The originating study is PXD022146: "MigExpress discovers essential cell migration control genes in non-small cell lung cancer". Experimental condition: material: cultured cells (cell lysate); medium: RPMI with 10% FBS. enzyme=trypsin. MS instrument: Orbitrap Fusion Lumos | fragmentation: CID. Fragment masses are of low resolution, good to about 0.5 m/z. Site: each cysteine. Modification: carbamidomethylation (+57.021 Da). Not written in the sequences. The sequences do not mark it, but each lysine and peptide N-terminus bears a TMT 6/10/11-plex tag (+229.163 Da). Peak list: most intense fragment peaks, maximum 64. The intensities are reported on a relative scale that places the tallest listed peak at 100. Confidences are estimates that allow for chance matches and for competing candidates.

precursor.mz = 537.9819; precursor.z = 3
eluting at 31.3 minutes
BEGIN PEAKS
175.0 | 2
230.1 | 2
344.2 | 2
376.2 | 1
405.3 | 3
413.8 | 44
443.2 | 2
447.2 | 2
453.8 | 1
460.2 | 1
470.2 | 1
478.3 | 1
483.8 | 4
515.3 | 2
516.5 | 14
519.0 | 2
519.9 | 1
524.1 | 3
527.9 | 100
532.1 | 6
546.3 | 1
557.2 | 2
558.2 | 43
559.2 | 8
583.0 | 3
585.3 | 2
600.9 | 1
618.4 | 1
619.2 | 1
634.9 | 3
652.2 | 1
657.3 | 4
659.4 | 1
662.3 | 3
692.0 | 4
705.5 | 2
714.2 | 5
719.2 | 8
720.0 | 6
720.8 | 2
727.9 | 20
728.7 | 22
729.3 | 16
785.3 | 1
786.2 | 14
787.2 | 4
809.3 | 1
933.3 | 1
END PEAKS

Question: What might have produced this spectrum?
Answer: NVDVEFFKR
How sure: confident

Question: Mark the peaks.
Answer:
344.2	b1
413.8	y4++
443.2	b2
515.3	y2-NH3
527.9	y6++
558.2	b3
559.2	b3 13C
634.9	y8++
657.3	b4
662.3	y3-NH3
786.2	b5
787.2	b5 13C

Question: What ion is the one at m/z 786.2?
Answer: At m/z 786.2 the ion is b5, which denotes the first 5 residues (NVDVE), charge 1+.

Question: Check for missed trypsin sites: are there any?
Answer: 1 in total, after K8.